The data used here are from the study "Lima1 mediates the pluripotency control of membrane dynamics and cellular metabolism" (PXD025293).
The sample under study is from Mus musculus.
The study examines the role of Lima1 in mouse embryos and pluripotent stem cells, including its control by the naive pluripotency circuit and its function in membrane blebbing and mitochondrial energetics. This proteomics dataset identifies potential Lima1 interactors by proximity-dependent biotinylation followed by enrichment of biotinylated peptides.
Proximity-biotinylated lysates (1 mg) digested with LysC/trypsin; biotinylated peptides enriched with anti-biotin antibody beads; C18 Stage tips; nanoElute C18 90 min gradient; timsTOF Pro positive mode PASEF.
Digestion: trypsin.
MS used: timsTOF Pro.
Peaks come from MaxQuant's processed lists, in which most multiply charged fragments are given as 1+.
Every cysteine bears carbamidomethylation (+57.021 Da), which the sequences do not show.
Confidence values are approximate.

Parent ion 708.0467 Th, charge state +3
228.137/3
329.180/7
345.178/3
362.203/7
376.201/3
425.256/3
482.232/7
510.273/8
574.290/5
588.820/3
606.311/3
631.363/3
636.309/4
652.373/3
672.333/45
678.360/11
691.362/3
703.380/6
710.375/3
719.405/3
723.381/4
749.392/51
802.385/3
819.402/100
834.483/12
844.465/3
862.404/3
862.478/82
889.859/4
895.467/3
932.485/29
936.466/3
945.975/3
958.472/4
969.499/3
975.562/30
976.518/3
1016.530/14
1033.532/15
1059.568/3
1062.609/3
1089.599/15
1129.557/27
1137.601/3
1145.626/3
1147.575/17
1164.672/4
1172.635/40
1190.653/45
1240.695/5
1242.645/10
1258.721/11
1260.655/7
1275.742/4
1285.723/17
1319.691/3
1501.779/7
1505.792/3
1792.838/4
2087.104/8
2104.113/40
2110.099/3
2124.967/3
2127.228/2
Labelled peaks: 329.18 int(LNT), 345.18 y3-NH3+, 362.20 y3+, 482.23 b5+, 574.29 y9++, 652.37 b13++, 672.33 y5+, 678.36 b7+, 749.39 b8+, 802.39 y6-NH3+, 819.40 y6+, 834.48 a9+, 844.47 b9-H2O+, 862.48 b9+, 932.49 y7+, 975.56 b10+, 976.52 y17++, 1033.53 y8+, 1089.60 b11+, 1129.56 y9-H2O+, 1147.58 y9+, 1172.64 b12-H2O+, 1190.65 b12+, 1242.65 y10-H2O+, 1260.66 y10+, 1285.72 b13-H2O+
Match: LGSHSPVALLNTLFYFNTK
Match confidence: very high
Modified residues: none
Molecular formula: C100H152N24O27
Precursor error: -3.6 ppm
Explained intensity: 75%
Taxon: Mus musculus
Observed mass: 2121.118 Da
Termini: one end was not made by the enzyme